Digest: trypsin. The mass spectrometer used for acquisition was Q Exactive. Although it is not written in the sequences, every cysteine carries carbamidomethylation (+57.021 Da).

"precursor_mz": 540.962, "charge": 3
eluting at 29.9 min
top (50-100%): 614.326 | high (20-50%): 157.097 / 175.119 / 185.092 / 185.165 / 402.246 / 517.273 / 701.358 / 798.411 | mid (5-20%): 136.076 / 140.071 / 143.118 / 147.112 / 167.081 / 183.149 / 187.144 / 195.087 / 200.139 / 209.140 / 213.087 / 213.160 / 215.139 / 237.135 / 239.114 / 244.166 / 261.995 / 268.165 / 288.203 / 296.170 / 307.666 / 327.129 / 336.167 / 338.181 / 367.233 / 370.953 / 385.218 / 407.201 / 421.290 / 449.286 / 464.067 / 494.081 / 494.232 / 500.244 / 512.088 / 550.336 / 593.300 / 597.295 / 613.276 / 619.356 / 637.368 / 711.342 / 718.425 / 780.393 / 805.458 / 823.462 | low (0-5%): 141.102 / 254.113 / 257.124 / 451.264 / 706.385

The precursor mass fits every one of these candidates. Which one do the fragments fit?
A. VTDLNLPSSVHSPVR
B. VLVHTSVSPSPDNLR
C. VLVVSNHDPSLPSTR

Option B, VLVHTSVSPSPDNLR.

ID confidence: very strong
Fragment ions: 157.097: internal SP-CO, 167.081: internal SP-H2O, 175.119: y1, 185.092: internal SP, 185.165: a2, 209.140: internal VH-CO, 213.087: internal PD, 213.160: b2, 237.135: internal VH, 239.114: internal HT, 288.203: y2, 307.666: y5++, 327.129: internal PDN, 338.181: internal VHT, 385.218: y3-NH3, 402.246: y3, 421.290: a4, 449.286: b4, 451.264: internal LVHT, 500.244: y4-NH3, 517.273: y4, 550.336: b5, 597.295: y5-NH3, 614.326: y5, 619.356: b6-H2O, 637.368: b6, 701.358: y6, 718.425: b7-H2O, 780.393: y7-H2O, 798.411: y7, 805.458: b8-H2O, 823.462: b8